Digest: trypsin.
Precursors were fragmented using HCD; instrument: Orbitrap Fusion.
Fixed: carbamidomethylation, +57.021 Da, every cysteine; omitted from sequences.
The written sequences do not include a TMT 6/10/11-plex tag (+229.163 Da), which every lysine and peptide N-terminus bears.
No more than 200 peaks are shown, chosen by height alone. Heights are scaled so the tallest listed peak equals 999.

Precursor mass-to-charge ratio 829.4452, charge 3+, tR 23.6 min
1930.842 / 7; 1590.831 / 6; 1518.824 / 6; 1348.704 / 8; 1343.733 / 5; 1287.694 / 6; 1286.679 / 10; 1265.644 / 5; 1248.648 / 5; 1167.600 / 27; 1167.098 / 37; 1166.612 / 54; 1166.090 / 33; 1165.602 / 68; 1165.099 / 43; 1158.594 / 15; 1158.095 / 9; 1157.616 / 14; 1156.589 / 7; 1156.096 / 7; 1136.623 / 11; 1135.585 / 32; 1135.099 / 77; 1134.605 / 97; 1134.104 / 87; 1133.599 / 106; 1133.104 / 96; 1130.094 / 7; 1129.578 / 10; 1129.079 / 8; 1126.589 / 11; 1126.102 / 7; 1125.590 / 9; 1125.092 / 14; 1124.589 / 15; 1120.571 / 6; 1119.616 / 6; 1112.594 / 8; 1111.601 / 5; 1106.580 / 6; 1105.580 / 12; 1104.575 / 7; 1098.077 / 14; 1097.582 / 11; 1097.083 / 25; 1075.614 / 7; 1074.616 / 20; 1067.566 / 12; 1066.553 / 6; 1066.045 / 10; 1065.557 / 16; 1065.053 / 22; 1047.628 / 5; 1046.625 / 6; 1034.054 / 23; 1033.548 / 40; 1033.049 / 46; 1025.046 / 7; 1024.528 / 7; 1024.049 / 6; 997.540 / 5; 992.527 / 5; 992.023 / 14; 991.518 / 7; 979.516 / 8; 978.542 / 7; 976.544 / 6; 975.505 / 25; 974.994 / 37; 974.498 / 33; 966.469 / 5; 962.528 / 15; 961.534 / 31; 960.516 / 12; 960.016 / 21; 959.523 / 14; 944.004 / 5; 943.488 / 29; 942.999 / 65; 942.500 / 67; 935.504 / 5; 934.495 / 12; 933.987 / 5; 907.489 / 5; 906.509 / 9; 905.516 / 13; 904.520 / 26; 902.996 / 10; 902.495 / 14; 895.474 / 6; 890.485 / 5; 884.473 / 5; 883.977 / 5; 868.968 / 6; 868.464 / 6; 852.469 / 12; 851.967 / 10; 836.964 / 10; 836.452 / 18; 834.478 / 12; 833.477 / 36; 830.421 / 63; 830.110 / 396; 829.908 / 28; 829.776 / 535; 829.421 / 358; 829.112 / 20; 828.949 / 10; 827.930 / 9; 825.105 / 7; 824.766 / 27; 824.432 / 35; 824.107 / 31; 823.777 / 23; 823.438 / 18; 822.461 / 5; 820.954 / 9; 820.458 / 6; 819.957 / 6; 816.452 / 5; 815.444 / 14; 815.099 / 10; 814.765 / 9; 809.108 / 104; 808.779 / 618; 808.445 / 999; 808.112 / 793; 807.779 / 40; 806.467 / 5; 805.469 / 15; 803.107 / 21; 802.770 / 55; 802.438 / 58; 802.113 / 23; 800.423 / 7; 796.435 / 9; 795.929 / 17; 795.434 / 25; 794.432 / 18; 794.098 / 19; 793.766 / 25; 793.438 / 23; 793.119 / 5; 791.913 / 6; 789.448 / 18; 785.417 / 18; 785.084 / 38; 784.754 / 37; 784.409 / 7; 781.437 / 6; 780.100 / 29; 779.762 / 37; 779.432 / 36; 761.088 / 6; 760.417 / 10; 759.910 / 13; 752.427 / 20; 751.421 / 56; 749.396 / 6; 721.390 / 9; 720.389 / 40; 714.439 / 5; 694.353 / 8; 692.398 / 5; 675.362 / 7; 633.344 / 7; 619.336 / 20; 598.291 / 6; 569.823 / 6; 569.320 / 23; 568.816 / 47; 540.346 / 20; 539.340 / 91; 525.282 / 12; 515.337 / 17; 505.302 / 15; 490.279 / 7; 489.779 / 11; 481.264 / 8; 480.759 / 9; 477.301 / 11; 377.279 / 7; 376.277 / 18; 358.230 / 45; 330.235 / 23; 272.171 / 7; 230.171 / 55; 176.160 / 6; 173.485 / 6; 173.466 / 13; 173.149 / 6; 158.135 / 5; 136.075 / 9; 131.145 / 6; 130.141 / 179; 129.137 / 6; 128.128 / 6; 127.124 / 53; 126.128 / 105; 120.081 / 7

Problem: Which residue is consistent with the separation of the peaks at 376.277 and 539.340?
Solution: Spacing 163.063 -> tyrosine (Y), residue mass 163.063.

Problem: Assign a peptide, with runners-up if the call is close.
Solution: QFNTIAGLM(ox)EGTARPDYK
Certainty: near certain

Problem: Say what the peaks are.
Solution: 808.45 (p-CH4SO+++ isotope); 808.11 (p-CH4SO+++); 808.78 (p-CH4SO+++ 2nd isotope); 130.14 (reporter ion); 126.13 (reporter ion); 809.11 (p-CH4SO+++ 3rd isotope); 539.34 (y2); 751.42 (y4); 230.17 (tag ion); 127.12 (reporter ion); 568.82 (y8++); 1033.05 (y17-CH4SO++); 358.23 (b1); 1033.55 (y17-CH4SO++ isotope); 720.39 (b4); 974.99 (b16++ isotope); 833.48 (b5); 974.50 (b16++); 961.53 (b7); 824.11 (p-H2O+++ 2nd isotope); 904.52 (b6); 823.78 (p-H2O+++ isotope); 1034.05 (y17-CH4SO++ 2nd isotope); 569.32 (y8++ isotope); 330.24 (a1); 1065.05 (y17++); 960.02 (y16-CH4SO++ isotope); 619.34 (b3); 752.43 (y4 isotope); 1074.62 (b8); 540.35 (y2 isotope); 823.44 (p-H2O+++); 376.28 (y1); 1065.56 (y17++ isotope); 505.30 (b2); 959.52 (y16-CH4SO++); 902.50 (y15-CH4SO++); 992.02 (y16++ isotope); 905.52 (b6 isotope); 759.91 (y12-CH4SO++); 934.50 (y15++); 960.52 (y16-CH4SO++ 2nd isotope); 852.47 (y14-CH4SO++ isotope); 834.48 (b5 isotope); 477.30 (a2); 489.78 (y6++); 1136.62 (y8); 903.00 (y15-CH4SO++ isotope); 851.97 (y14-CH4SO++); 760.42 (y12-CH4SO++ isotope); 721.39 (b4 isotope); 136.08 (imm Y); 1348.70 (y10-CH4SO); 120.08 (imm F); 633.34 (y9++); 490.28 (y6++ isotope); 991.52 (y16++); 1075.61 (b8 isotope); 377.28 (y1 isotope); 868.97 (b14++ isotope); 791.91 (y12++); 1046.63 (a8); 129.14 (reporter ion); 131.15 (reporter ion); 569.82 (y8++ 2nd isotope); 128.13 (reporter ion); 868.46 (b14++); 1518.82 (y12-CH4SO); 692.40 (a4); 883.98 (y14++); 1047.63 (a8 isotope); 1248.65 (y9-NH3); 992.53 (y16++ 2nd isotope); 884.47 (y14++ isotope)

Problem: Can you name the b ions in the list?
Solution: b1, b2, b3, b4, b5, b6, b7, b8, b14 and b16.